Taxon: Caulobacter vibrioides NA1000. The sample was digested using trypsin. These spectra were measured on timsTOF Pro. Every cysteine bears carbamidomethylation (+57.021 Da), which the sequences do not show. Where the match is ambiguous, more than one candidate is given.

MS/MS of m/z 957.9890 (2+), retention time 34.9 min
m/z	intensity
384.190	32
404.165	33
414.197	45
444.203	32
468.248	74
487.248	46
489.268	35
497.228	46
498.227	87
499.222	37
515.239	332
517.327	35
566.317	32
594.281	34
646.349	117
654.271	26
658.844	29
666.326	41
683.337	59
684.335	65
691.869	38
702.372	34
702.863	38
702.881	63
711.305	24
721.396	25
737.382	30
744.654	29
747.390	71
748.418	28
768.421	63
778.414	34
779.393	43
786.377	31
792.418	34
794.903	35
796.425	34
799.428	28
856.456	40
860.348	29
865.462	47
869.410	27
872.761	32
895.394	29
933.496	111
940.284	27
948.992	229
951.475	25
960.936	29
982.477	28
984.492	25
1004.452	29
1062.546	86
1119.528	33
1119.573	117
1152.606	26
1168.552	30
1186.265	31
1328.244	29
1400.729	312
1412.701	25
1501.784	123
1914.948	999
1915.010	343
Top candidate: ADINTPALGESVTEATVAR (0.90)
PTMs: none
Molecular formula: C80H135N23O31
Calculated mass: 1913.9694 Da
Error: -3.1 ppm
Intensity explained: 44%
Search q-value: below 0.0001
Protein: Dihydrolipoyllysine-residue succinyltransferase component of 2-oxoglutarate dehydrogenase complex (sucB, A0A0H3C529)
Position in protein: 2-20
Protein's organism: Caulobacter vibrioides
Observed mass: 1913.963 Da
Order not fixed by the main ion series: A1-N4, P6-A7, S11-V12, E14-R19
Fragment matches:
- 414.197: b4
- 487.248: a5
- 497.228: b5-H2O
- 498.227: b5-NH3
- 515.239: b5
- 594.281: b6-H2O
- 646.349: y6
- 683.337: b7
- 691.869: y14-H2O++
- 747.390: y7
- 768.421: a8
- 778.414: b8-H2O
- 779.393: b8-NH3
- 796.425: b8
- 799.428: y16-H2O++
- 856.456: y17-NH3++
- 933.496: y9
- 948.992: parent-H2O++
- 982.477: b10
- 1062.546: y10
- 1119.573: y11
- 1400.729: y14
- 1501.784: y15